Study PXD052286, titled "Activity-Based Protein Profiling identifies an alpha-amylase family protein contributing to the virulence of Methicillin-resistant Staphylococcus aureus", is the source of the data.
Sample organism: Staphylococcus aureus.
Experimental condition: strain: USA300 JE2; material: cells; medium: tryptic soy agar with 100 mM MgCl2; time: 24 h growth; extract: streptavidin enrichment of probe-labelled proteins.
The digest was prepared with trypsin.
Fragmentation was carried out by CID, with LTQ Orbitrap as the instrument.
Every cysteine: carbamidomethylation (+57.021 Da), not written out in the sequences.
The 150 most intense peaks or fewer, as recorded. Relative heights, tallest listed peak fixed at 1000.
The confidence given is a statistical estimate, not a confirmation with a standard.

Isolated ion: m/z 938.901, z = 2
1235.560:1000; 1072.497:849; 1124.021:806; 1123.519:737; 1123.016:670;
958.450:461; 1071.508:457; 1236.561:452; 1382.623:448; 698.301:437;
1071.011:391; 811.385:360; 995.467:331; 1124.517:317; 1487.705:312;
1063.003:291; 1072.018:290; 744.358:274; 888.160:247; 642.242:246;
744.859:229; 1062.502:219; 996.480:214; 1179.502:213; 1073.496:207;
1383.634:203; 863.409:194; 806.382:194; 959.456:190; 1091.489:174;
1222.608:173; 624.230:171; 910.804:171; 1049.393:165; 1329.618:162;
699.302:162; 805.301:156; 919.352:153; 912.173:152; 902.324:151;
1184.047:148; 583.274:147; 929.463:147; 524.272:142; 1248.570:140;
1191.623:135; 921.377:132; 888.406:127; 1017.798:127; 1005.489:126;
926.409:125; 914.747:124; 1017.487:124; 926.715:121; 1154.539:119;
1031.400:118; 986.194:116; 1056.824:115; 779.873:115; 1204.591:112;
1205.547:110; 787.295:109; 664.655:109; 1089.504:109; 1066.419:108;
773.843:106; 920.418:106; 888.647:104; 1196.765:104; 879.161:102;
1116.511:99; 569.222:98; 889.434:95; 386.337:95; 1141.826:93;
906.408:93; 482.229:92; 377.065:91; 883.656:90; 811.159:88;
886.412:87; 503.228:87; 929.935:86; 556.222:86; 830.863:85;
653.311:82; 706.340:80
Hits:
1. TDDYFYNFIDTYGDK | 0.99
Modifications: none
Formula: C87H113N17O30
Calculated mass: 1875.7839 Da
Matched intensity: 36%
Backbone bonds with an ion: 9 of 14
Precursor neutral mass: 1875.787 Da
Assigned peaks: 1235.560 -> y10; 1072.497 -> y9; 958.450 -> y8; 1236.561 -> y10 13C; 1382.623 -> y11; 698.301 -> y6; 811.385 -> y7; 642.242 -> b5; 1179.502 -> b9; 1073.496 -> y9 13C; 1383.634 -> y11 13C; 959.456 -> y8 13C; 624.230 -> b5-H2O; 1049.393 -> b8-NH3; 699.302 -> y6 13C; 805.301 -> b6; 919.352 -> b7; 902.324 -> b7-NH3; 583.274 -> y5; 787.295 -> b6-H2O; 1066.419 -> b8; 482.229 -> y4; 830.863 -> y13²⁺